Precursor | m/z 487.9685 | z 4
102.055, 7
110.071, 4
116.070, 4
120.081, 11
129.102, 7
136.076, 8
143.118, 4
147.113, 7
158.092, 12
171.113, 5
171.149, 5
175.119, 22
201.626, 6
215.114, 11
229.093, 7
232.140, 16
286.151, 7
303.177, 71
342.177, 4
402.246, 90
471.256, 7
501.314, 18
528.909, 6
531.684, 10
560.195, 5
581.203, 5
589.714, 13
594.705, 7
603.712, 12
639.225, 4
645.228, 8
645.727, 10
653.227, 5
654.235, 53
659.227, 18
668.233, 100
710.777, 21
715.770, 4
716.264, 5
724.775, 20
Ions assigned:
102.055 immonium E
110.071 immonium H
120.081 immonium F
136.076 immonium Y
143.118 VA-CO internal
158.092 y1-NH3
171.113 VA internal
175.119 y1
201.626 y4(2+)
215.114 y2-NH3
232.140 y2
286.151 y3-NH3
303.177 y3
402.246 y4
501.314 y5
528.909 y14(3+)
531.684 b8(2+)
560.195 b9(2+)
594.705 b10-H2O(2+)
603.712 b10(2+)
659.227 b11-H2O(2+)
668.233 b11(2+)
715.770 b12-H2O(2+)
716.264 b12-NH3(2+)
724.775 b12(2+)
Peptide call: NSYPHFYDGSEIVVAGR with a calcium ion in place of two protons (+37.947 Da); the site is not settled
Est. probability: 90%
Close rivals: none found
From protein: Inter-alpha-trypsin inhibitor heavy chain H3 (Itih3, Q61704)
Location: 490-506
Taxon: Mus musculus
Measured neutral mass: 1947.845 Da

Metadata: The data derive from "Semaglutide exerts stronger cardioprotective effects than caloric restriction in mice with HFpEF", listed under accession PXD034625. The sample analysed here came from Mus musculus. Recorded for this sample: material: blood plasma. The digest was prepared with trypsin. How were the ions fragmented? By HCD.